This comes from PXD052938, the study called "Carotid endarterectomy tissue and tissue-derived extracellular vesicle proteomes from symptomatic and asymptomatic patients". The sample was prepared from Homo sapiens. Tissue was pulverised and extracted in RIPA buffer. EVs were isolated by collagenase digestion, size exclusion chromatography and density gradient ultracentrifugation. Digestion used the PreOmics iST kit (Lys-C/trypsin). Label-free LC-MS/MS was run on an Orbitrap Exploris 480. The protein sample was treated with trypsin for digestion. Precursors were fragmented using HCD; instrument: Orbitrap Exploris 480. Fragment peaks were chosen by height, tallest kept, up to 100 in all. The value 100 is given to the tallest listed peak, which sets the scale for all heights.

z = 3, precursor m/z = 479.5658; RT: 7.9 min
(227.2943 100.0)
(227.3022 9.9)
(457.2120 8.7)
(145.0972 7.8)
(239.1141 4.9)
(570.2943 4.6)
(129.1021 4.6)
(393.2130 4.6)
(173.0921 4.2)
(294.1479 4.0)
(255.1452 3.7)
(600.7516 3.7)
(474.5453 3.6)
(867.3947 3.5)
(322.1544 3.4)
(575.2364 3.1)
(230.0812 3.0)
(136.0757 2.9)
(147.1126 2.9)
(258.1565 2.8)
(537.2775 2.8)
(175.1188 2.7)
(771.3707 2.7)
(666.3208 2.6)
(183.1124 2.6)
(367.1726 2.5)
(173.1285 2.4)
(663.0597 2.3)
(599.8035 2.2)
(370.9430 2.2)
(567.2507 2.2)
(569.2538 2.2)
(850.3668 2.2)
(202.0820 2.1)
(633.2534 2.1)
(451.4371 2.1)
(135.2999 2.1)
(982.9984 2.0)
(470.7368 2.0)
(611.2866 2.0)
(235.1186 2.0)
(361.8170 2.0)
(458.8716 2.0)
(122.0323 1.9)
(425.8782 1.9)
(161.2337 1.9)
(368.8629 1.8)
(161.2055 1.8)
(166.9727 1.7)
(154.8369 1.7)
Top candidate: VTHQAESNLYM(ox)K
Chance of being right: 99%
Elemental formula: C61H97N17O21S
Monoisotopic mass: 1435.6766 Da
Precursor mass error: -0.7 ppm
Explained intensity: 21%
Cleavages seen: 7 of 11
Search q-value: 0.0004
Protein: Calcitonin gene-related peptide type 1 receptor (CALCRL, Q16602)
Order taken from the database: V1-H3, Q4-A5, S7-N8
Ions assigned: 129.1021 y1-H2O | 136.0757 immonium Y | 147.1126 y1 | 173.1285 a2 | 183.1124 b2-H2O | 294.1479 y2 | 367.1726 y9+++ | 393.2130 y3-CH4SO | 457.2120 y3 | 537.2775 b5 | 570.2943 y4 | 666.3208 b6 | 771.3707 y6 | 850.3668 b8-NH3 | 867.3947 b8